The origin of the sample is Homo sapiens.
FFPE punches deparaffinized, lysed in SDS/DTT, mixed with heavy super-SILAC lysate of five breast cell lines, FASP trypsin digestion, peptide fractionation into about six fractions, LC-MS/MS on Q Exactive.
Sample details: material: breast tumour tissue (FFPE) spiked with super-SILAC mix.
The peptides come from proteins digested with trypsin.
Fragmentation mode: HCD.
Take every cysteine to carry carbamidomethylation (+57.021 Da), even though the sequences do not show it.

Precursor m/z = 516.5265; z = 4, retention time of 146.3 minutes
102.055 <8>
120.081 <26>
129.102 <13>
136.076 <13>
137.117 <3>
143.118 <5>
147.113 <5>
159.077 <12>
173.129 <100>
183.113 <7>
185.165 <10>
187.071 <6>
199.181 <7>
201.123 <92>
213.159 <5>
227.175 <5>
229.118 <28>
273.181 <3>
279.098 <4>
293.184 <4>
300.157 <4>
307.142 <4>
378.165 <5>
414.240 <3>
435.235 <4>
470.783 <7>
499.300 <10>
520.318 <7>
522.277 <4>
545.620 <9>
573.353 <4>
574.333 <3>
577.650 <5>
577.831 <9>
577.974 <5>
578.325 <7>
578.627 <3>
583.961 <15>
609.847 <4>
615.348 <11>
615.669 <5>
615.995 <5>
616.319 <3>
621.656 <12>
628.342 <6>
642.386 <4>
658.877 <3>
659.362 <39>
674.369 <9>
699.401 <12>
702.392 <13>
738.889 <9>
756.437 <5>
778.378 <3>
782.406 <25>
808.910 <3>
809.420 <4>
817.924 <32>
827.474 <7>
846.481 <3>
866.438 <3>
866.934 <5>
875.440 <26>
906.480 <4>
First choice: SLLDASEEAIKKDLDKCK (confident, 99%)
Mods: only the fixed ones; Calculated monoisotopic mass: 2062.0616 Da; Taxon: Homo sapiens; Observed mass: 2062.077 Da; Order not shown by the fragments: S1-L2, I10-K11, D13-D15
Peak labels: immonium E = 102.055; y(1)-18 = 129.102; y(1) = 147.113; AS internal = 159.077; a(2) = 173.129; b(2)-18 = 183.113; DA internal = 187.071; LL-28 internal = 199.181; b(2) = 201.123; LL internal = 227.175; LD internal = 229.118; LDA internal = 300.157; y(2) = 307.142; y(3) = 435.235; y(14)^3+ = 545.620; y(9)^2+ = 574.333; y(15)^3+ = 583.961; y(10)^2+ = 609.847; y(16)^3+ = 621.656; y(11)^2+ = 674.369; y(12)^2+ = 738.889; y(6) = 778.378; y(13)^2+ = 782.406; y(14)^2+ = 817.924; y(15)-18^2+ = 866.438; y(15)-18^2+ M+1 = 866.934; y(15)^2+ = 875.440; y(7) = 906.480